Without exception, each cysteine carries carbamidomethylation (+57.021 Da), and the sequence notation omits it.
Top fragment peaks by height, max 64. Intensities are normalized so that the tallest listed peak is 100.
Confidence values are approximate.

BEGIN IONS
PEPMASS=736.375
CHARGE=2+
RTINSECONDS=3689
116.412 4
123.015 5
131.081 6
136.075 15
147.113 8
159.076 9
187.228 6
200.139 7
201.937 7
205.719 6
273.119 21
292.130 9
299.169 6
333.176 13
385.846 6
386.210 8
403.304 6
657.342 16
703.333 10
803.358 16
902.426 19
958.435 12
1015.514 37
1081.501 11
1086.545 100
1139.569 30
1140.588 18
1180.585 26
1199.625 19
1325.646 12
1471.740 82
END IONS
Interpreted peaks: y10 1086.545, prec 1471.740, y9 1015.514, b11 1139.569, b3 273.119, y8 902.426, y11 1199.625, y7 803.358, y12++ 657.342, Imm-Y 136.075, y3 333.176, b13 1325.646, b2 159.076, y1 147.113, b4 386.210, ANI internal 299.169, a2 131.081
Best hit: SANIALVVYADGEK, carrying a sodium ion in place of a proton (+21.982 Da) at an undetermined site
P(correct): 0.90
Organism: Staphylococcus aureus; Precursor neutral mass: 1470.735 Da

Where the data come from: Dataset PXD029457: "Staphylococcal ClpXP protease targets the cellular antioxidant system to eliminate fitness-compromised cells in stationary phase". This sample is of Staphylococcus aureus origin. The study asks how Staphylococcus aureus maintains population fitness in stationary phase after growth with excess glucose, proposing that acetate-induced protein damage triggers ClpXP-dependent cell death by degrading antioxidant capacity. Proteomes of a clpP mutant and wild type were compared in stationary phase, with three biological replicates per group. Protease used: trypsin. Which instrument? Orbitrap Fusion Lumos.